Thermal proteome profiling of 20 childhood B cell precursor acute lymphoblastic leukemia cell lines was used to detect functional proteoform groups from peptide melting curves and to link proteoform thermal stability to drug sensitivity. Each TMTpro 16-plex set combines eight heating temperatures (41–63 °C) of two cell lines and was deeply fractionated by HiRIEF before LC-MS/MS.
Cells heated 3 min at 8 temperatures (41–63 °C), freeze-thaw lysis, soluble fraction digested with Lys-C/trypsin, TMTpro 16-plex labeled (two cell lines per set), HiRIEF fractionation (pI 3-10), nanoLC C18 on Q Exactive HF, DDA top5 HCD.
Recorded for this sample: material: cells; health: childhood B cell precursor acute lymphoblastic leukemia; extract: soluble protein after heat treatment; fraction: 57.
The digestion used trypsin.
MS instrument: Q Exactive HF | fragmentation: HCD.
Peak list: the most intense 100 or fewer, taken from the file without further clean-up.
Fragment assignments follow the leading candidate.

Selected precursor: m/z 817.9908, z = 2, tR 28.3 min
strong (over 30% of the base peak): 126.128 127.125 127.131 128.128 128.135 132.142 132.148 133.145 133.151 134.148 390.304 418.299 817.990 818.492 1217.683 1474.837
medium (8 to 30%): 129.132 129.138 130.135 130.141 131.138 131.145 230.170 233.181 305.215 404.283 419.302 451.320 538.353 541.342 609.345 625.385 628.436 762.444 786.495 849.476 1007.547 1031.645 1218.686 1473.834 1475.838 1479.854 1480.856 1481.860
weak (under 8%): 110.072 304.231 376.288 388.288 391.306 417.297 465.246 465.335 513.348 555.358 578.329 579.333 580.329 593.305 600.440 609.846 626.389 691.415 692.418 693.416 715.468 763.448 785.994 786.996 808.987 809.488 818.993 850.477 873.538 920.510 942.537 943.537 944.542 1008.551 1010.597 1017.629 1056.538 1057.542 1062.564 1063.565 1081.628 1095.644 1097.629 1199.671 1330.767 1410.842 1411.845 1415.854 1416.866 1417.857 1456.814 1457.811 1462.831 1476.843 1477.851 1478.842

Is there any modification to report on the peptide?
Yes. On the peptide: a TMTpro tag on the N-terminus and a TMTpro tag on K10.

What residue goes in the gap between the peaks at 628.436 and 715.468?
The spacing of 87.032 matches serine (S), whose residue mass is 87.032.

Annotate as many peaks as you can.
y1 451.320, y2 538.353, y3 625.385, y4 762.444, y5 849.476, y6 920.510, y7 1007.547, y9 1217.683, y9++ 609.345, b1 418.299, b3 628.436, b4 715.468, b6 873.538, b7 1010.597, b8 1097.629, y9-H2O 1199.671, a1 390.304, a3 600.440, p-H2O++ 808.987, p++ 817.990, internal-PISASH 593.305, imm. H 110.072, whole tag 305.215, reporter ion 126.128, reporter ion 127.125, reporter ion 127.131, reporter ion 128.128, reporter ion 128.135, reporter ion 129.132, reporter ion 129.138, reporter ion 130.135, reporter ion 130.141, reporter ion 131.138, reporter ion 131.145, reporter ion 132.142, reporter ion 132.148, reporter ion 133.145, reporter ion 133.151, reporter ion 134.148, a1 isotope 391.306, b1 isotope 419.302, y9++ isotope 609.846, y3 isotope 626.389, y4 isotope 763.448, p-H2O++ isotope 809.488, p++ isotope 818.492, p++ 2nd isotope 818.993, y5 isotope 850.477, y7 isotope 1008.551, y9 isotope 1218.686

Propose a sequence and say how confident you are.
(+304.21)-LPISASHSSK(+304.21), 0.99

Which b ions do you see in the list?
b1, b3, b4, b6, b7 and b8.